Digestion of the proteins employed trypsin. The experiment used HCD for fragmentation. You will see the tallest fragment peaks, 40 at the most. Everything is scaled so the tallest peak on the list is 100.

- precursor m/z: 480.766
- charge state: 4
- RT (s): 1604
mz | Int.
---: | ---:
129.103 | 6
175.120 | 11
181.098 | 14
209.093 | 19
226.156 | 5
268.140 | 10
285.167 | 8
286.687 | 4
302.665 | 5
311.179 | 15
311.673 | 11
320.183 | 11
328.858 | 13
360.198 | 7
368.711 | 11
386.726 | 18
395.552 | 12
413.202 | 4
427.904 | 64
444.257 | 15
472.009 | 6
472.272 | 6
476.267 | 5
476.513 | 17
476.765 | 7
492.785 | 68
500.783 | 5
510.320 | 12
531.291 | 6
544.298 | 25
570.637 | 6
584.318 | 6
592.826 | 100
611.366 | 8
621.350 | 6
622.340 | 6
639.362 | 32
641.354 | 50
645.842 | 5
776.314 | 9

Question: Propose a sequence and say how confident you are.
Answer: QRPKEPPSLDQLRAER
Estimated probability: 0.99
Could also be: none in contention

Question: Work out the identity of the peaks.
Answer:
y1 175.120
int(PK) 226.156
b2-NH3 268.140
b2 285.167
b5-H2O^2+ 311.179
b5-NH3^2+ 311.673
b5^2+ 320.183
b6-NH3^2+ 360.198
b6^2+ 368.711
y6^2+ 386.726
y10^3+ 395.552
int(PSLD) 413.202
y11^3+ 427.904
p-H2O^4+ 476.267
p-NH3^4+ 476.513
p-NH3^4+ M+1 476.765
y8^2+ 500.783
b4 510.320
y9^2+ 544.298
y10-NH3^2+ 584.318
y10^2+ 592.826
a5 611.366
b5-H2O 621.350
b5-NH3 622.340
b5 639.362
y11^2+ 641.354

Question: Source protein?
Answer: Leukocyte receptor cluster member 1 (LENG1, Q96BZ8), residues 188 to 203.

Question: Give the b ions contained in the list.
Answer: b2, b4, b5 and b6.